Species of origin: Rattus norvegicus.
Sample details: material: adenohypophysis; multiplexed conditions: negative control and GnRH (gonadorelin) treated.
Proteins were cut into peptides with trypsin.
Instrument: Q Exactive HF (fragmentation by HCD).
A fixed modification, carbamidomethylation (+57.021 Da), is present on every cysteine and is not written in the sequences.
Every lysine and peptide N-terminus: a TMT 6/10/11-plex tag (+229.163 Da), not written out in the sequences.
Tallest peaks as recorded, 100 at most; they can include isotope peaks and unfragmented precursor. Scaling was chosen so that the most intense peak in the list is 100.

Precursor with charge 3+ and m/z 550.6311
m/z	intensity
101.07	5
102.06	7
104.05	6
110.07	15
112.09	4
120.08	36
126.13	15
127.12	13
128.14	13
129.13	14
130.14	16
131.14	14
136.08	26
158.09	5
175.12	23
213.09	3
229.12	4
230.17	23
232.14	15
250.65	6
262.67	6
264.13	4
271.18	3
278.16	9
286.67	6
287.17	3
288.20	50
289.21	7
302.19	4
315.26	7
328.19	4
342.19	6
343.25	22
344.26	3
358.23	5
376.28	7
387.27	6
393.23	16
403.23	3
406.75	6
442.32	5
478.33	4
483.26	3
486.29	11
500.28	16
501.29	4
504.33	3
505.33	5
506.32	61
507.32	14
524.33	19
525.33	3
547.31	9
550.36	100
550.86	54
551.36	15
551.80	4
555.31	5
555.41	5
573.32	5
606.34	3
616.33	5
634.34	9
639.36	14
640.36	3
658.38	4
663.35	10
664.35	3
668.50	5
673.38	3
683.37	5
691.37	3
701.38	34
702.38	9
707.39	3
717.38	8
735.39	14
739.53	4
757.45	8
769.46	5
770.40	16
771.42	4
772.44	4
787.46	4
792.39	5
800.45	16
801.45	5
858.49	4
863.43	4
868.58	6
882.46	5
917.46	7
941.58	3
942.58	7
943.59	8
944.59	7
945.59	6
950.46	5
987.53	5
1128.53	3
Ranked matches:
#1 LYPPSAEYPDLR, 0.99
Modified residues: only the fixed ones
Monoisotopic mass: 1648.8664 Da
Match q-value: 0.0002
Protein match: Creatine kinase U-type, mitochondrial (Ckmt1, P25809)
Protein's organism: Rattus norvegicus
Observed mass: 1648.871 Da
Order taken from the database: none
What each peak is:
506.32  b(2)
288.20  y(2)
136.08  imm Y
175.12  y(1)
230.17  cleaved tag
343.25  b(1)
500.28  y(4)
130.14  tag reporter
126.13  tag reporter
129.13  tag reporter
131.14  tag reporter
507.32  b(2) iso1
127.12  tag reporter
128.14  tag reporter
663.35  y(5)
102.06  imm E
315.26  a(1)
289.21  y(2) iso1
250.65  y(4)++
987.53  b(7)
792.39  y(6)
950.46  y(8)
158.09  y(1)-NH3
863.43  y(7)
478.33  a(2)
112.09  imm R-NH3
787.46  b(5)
501.29  y(4) iso1
858.49  b(6)
664.35  y(5) iso1
344.26  b(1) iso1
483.26  y(4)-NH3
403.23  y(3)
271.18  y(2)-NH3
Likely also present: YPGSTFMDHVLR [z=3] - y(3) 387.27, y(4) 524.33, b(3) 547.31, b(4) 634.34, y(5) 639.36, b(5) 735.39, y(6) 770.40, b(6) 882.46, y(7) 917.46, b(8) 1128.53